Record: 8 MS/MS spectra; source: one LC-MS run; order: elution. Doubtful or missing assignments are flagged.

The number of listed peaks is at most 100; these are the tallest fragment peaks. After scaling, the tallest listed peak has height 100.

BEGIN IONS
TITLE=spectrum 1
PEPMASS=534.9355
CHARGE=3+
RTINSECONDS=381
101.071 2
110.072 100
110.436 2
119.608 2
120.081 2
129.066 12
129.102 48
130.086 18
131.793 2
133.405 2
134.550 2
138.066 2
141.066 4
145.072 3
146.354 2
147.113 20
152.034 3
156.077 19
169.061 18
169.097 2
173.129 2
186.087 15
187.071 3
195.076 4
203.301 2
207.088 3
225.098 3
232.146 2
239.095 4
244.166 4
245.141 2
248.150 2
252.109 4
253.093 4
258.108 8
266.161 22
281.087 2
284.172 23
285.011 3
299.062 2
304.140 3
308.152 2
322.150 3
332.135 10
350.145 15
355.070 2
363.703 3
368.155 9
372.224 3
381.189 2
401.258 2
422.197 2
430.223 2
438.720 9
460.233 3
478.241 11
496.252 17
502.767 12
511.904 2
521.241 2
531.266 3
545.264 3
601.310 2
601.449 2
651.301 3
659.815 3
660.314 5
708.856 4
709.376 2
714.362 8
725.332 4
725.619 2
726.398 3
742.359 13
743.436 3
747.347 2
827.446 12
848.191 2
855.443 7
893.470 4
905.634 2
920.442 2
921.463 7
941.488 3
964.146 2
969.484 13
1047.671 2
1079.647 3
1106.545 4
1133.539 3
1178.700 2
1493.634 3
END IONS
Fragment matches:
y1+: 147.11
y2+: 284.17
y4+: 496.25
y6+: 747.35
y13++: 708.86
b2+: 186.09
b8+: 742.36
b9+: 855.44
b10+: 969.48
b11+: 1106.55
b13++: 659.82
y1-H2O+: 129.10
y1-NH3+: 130.09
y2-H2O+: 266.16
y3-H2O+: 381.19
y4-H2O+: 478.24
y5-H2O++: 308.15
b2-NH3+: 169.06
b3-H2O+: 225.10
b8-NH3+: 725.33
b11-NH3++: 545.26
b13-NH3++: 651.30
a8+: 714.36
a9+: 827.45
a10+: 941.49
int AG: 129.07
int NH: 252.11
int DH: 253.09
int HPD: 350.15
Imm-Q: 101.07
Imm-H: 110.07
b13++ 13C: 660.31
Likeliest peptide: GQGSRAGQINHPDHK as its M+1 isotope, probability 99%

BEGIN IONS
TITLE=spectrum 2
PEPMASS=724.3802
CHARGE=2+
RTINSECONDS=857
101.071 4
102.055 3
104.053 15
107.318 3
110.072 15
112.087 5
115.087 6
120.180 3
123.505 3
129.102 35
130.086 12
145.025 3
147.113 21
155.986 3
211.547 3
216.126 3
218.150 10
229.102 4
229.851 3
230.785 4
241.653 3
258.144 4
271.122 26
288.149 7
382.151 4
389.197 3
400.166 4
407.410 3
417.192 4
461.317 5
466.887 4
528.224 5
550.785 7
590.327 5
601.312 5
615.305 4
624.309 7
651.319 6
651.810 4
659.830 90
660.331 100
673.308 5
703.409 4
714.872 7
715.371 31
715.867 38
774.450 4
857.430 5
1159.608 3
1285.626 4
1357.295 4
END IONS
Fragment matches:
y1+: 147.11
y2+: 218.15
y5+: 590.33
y6+: 703.41
y7+: 774.45
y10+: 1159.61
b2+: 288.15
b3+: 417.19
b5+: 673.31
b7+: 857.43
b9++: 550.79
b10++: 615.31
y1-H2O+: 129.10
y1-NH3+: 130.09
b2-NH3+: 271.12
b3-NH3+: 400.17
b4-NH3+: 528.22
a3+: 389.20
precursor-H2O++: 714.87
precursor-NH3++: 715.37
Imm-Q: 101.07
Imm-E: 102.06
Imm-M: 104.05
Imm-R-NH3: 112.09
precursor-NH3++ 13C: 715.87
Likeliest peptide: MREQQALSREAK as its M+1 isotope, probability 99%

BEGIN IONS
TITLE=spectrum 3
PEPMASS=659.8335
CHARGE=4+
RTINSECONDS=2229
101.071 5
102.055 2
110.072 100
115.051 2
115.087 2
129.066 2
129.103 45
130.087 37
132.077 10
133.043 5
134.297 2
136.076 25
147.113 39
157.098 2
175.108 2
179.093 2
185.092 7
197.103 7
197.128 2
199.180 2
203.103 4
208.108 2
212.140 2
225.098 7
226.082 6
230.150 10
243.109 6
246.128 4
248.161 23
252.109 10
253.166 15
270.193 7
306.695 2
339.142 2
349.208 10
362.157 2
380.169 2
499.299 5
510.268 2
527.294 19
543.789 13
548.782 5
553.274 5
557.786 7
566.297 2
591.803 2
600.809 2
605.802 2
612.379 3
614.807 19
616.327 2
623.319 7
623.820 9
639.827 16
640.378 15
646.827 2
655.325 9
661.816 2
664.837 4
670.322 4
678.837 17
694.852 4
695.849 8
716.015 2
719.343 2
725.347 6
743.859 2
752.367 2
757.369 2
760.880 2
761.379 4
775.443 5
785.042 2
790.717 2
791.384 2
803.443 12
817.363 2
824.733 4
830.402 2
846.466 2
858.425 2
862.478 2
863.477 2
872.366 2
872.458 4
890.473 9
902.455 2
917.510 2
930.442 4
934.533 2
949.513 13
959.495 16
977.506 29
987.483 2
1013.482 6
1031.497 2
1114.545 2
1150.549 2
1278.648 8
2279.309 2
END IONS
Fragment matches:
y1+: 147.11
y2+: 248.16
y3+: 349.21
y3++: 175.11
y9+: 934.53
y12+: 1278.65
y12++: 639.83
y14++: 760.88
y15+++: 553.27
b2+: 270.19
b4+: 527.29
b5+: 640.38
b6+: 803.44
b7+: 890.47
b8+: 977.51
b9++: 557.79
b10++: 614.81
b11++: 678.84
y1-H2O+: 129.10
y1-NH3+: 130.09
y2-H2O+: 230.15
y9-NH3+: 917.51
y13-H2O++: 694.85
y14-NH3++: 752.37
b2-NH3+: 253.17
b4-NH3+: 510.27
b7-H2O+: 872.46
b8-H2O+: 959.50
b9-H2O++: 548.78
b10-H2O++: 605.80
b11-NH3++: 670.32
a4+: 499.30
a5+: 612.38
a6+: 775.44
a7+: 862.48
a8+: 949.51
int GG: 115.05
int PS-CO: 157.10
int PS: 185.09
int SH-CO: 197.10
int TT: 203.10
int SH: 225.10
int NQ: 243.11
int HN: 252.11
int SHN: 339.14
int HNQ: 380.17
Imm-Q: 101.07
Imm-E: 102.06
Imm-H: 110.07
Imm-C(cam): 133.04
Imm-Y: 136.08
y14++ 13C: 761.38
a7+ 13C: 863.48
Likeliest peptide: LRQEIYSSHNQPSC[Carbamidomethyl]GGRTTITTK as its M+2 isotope, probability 99%

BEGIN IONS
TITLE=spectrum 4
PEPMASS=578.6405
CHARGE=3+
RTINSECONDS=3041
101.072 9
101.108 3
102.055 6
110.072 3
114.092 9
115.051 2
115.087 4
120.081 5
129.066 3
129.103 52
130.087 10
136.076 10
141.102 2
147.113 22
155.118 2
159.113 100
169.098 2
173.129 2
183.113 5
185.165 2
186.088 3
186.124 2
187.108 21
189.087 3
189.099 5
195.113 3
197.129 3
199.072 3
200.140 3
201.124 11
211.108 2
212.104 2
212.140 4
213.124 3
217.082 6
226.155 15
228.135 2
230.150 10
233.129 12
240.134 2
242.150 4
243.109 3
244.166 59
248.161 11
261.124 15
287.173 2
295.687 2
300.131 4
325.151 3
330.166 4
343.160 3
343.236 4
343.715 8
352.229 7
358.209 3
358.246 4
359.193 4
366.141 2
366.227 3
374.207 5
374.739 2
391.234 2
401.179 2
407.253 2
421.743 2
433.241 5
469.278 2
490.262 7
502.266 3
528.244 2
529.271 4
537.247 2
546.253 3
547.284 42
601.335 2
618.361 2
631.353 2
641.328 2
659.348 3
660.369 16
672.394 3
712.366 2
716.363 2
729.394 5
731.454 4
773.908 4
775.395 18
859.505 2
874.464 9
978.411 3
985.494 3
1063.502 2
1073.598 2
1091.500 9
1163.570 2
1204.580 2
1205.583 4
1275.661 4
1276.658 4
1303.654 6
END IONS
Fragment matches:
y1+: 147.11
y2+: 244.17
y3+: 343.24
y6+: 672.39
y14++: 773.91
b2+: 187.11
y1-H2O+: 129.10
y1-NH3+: 130.09
y2-H2O+: 226.16
b2-H2O+: 169.10
a2+: 159.11
int SEI: 330.17
Imm-Q: 101.07
Imm-K: 101.11
Imm-E: 102.06
Likeliest peptide: SVISRSSQSESEIVPK as its M+1 isotope, probability 85%

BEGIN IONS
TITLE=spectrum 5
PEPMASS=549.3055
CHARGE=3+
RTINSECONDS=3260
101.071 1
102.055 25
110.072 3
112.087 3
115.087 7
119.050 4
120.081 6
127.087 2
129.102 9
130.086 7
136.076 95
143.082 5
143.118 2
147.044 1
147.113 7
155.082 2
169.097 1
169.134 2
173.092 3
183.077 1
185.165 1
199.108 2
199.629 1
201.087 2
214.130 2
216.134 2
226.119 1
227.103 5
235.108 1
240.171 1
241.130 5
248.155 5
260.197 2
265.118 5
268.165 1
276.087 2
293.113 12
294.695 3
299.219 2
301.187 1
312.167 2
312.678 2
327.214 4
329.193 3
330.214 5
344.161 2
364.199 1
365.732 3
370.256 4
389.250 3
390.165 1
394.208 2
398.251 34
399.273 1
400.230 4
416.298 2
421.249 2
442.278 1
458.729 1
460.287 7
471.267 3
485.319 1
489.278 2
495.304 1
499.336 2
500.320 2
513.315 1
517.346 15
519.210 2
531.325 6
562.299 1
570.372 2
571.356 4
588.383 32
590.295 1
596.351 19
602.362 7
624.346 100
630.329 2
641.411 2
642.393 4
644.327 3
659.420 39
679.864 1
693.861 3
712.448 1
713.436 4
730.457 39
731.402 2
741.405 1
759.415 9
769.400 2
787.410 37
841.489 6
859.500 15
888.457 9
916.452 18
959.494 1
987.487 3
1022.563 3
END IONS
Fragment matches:
y1+: 147.11
y2+: 260.20
y3+: 416.30
y4+: 517.35
y5+: 588.38
y5++: 294.70
y6+: 659.42
y6++: 330.21
y7+: 730.46
y7++: 365.73
y8+: 859.50
y9+: 1022.56
b1+: 214.13
b2+: 327.21
b3+: 398.25
b3++: 199.63
b4+: 495.30
b4++: 248.16
b5+: 624.35
b5++: 312.68
b6+: 787.41
b6++: 394.21
b7+: 916.45
b7++: 458.73
b8+: 987.49
b12++: 693.86
y1-H2O+: 129.10
y1-NH3+: 130.09
y3-NH3+: 399.27
y4-H2O+: 499.34
y4-NH3+: 500.32
y5-H2O+: 570.37
y5-NH3+: 571.36
y6-H2O+: 641.41
y6-NH3+: 642.39
y7-H2O+: 712.45
y7-NH3+: 713.44
y8-H2O+: 841.49
y8-H2O++: 421.25
b6-H2O+: 769.40
a2+: 299.22
a3+: 370.26
a5+: 596.35
a6+: 759.42
a7+: 888.46
a8+: 959.49
int AA-CO: 115.09
int AA: 143.08
int AT-H2O: 155.08
int AP: 169.10
int AT: 173.09
int EA-H2O: 183.08
int PE-CO: 199.11
int EA: 201.09
int PE: 227.10
int EY-CO: 265.12
int EY: 293.11
int ATR: 329.19
int PEY: 390.17
int AATR: 400.23
int ATRL: 442.28
int PEYE: 519.21
Imm-E: 102.06
Imm-R-NH3: 112.09
Imm-Y: 136.08
Likeliest peptide: [Carbamidomethyl]-RLAPEYEAAATRLK, probability 85%

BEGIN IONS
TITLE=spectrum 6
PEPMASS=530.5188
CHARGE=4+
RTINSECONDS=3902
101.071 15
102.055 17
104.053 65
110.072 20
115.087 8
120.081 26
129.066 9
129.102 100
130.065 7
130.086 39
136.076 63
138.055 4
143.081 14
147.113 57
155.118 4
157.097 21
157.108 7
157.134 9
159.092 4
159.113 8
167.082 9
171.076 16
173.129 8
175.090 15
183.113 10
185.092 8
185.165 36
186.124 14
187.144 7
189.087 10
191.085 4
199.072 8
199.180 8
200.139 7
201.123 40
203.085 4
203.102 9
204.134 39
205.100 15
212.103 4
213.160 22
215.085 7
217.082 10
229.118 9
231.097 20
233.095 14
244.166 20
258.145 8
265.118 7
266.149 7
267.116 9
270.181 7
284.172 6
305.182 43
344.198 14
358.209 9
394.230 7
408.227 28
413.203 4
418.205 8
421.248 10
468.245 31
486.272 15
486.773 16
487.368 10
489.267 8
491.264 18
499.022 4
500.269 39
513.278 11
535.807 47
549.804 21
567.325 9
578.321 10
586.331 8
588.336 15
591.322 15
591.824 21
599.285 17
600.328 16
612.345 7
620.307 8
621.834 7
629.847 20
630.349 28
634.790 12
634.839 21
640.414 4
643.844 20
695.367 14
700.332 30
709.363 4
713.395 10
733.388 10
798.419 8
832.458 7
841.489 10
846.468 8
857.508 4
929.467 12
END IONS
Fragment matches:
y1+: 147.11
y2+: 204.13
y3+: 305.18
y4+: 468.25
y5+: 599.29
y6+: 700.33
b4+: 418.21
b5++: 266.15
b6++: 344.20
b7++: 408.23
b9++: 500.27
b10++: 549.80
b11++: 600.33
b12++: 643.84
b13++: 709.36
y1-H2O+: 129.10
y1-NH3+: 130.09
y2-H2O+: 186.12
b5-H2O+: 513.28
b7-NH3+: 798.42
b9-H2O++: 491.26
b11-H2O++: 591.32
b12-H2O++: 634.84
Imm-Q: 101.07
Imm-M: 104.05
Imm-Y: 136.08
b11-H2O++ 13C: 591.82
Likeliest peptide: RSSSLRQPSVTSMTMYTGK as its M+2 isotope, probability 99%

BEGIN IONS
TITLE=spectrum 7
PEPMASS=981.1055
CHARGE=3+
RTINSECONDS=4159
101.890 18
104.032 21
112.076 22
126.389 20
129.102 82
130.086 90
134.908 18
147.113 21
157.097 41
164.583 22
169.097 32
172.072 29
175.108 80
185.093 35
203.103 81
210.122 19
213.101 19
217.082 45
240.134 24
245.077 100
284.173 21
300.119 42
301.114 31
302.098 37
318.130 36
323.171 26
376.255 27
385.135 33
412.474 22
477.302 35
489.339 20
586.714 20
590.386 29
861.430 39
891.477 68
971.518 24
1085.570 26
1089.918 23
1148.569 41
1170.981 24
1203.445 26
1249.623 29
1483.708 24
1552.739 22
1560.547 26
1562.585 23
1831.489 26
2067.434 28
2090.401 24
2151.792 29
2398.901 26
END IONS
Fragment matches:
y1+: 147.11
y3+: 376.26
y4+: 477.30
y5+: 590.39
y8+: 891.48
y10+: 1148.57
y11+: 1249.62
y14+: 1552.74
b2+: 203.10
b3+: 318.13
y1-H2O+: 129.10
y1-NH3+: 130.09
b2-H2O+: 185.09
b3-H2O+: 300.12
b12-NH3+: 1203.45
a2+: 175.11
int PAA: 240.13
int NGE: 301.11
int DEG: 302.10
Likeliest peptide: TTDEGTSNNGENPAATMTEQGEDITTKK as its M+1 isotope, probability 80%; alternatively TTDEGTSNN[Deamidated]GENPAATMTEQGEDITTKK, probability 5%
Deamidation and a 13C precursor both add about 1 Da.

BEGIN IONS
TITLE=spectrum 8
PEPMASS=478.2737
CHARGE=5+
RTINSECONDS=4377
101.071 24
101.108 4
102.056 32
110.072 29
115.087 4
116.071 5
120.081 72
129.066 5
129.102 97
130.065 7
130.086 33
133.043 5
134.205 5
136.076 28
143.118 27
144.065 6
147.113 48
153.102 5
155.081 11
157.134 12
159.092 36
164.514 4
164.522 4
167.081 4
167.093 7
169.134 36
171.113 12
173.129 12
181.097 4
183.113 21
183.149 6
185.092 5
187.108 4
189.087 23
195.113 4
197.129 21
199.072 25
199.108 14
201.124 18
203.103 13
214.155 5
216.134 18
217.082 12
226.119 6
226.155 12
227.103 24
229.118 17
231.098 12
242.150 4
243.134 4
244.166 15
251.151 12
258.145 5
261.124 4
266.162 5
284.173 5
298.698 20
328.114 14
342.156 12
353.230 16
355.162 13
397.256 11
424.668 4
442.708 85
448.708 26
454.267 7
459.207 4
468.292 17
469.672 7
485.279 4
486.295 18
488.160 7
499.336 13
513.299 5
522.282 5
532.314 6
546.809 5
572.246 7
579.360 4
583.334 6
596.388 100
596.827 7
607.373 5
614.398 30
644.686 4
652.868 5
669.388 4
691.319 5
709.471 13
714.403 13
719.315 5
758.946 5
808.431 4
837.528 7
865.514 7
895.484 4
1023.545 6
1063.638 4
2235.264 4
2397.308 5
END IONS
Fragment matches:
y1+: 147.11
y2+: 244.17
y4+: 499.34
y5+: 596.39
y5++: 298.70
y6+: 709.47
y7+: 837.53
y9++: 532.31
y13++: 758.95
b2+: 229.12
b4+: 459.21
y1-H2O+: 129.10
y1-NH3+: 130.09
y2-H2O+: 226.16
y5-NH3+: 579.36
a2+: 201.12
int PVR: 353.23
int PEQ: 355.16
int PKLD: 454.27
Imm-Q: 101.07
Imm-K: 101.11
Imm-E: 102.06
Likeliest peptide: IDTEPVSKPKLDPEQLPVRPK as its M+1 isotope, probability 99%

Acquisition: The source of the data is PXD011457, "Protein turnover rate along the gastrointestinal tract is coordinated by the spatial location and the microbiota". The sample material stems from Mus musculus. Conditions of this sample: fraction: SAX fraction pH 11. Protease: trypsin. Frag. method: HCD.